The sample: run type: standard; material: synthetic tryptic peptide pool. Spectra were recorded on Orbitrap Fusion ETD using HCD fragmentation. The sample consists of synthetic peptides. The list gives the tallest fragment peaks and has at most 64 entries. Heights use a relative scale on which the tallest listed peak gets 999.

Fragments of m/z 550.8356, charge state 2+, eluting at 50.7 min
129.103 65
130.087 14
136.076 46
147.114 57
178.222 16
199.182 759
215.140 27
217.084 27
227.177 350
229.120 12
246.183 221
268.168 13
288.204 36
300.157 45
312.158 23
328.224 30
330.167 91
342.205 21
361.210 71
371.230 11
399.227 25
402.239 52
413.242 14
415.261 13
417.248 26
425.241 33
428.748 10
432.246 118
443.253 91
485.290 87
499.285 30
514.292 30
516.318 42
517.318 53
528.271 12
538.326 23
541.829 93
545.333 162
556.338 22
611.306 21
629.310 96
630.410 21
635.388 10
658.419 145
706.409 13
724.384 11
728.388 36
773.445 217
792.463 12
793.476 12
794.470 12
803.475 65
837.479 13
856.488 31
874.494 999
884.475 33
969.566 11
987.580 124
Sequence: LLTDILADVK
Confidence: 99%
Other possibilities: -
Formula: C50H89N11O16; Theoretical neutral mass: 1099.6489 Da; Mass error: +7.1 ppm; Bonds covered: 9 of 9; Cleavage: one end was not made by the enzyme
Ions assigned:
129.103: y1-18
130.087: y1-17
147.114: y1
199.182: a2
215.140: int. LT
217.084: int. TD
227.177: b2
229.120: int. DI
246.183: y2
300.157: int. LAD
312.158: int. LTD-18
328.224: b3
330.167: int. LTD
342.205: int. DIL
361.210: y3
399.227: int. LADV
413.242: int. DILA
415.261: a4
425.241: b4-18
428.748: y8-18^2
432.246: y4
443.253: b4
485.290: y9-18^2
538.326: b5-18
541.829: p-18^2
545.333: y5
556.338: b5
658.419: y6
773.445: y7
837.479: b8-18
856.488: y8-18
874.494: y8
969.566: y9-18
987.580: y9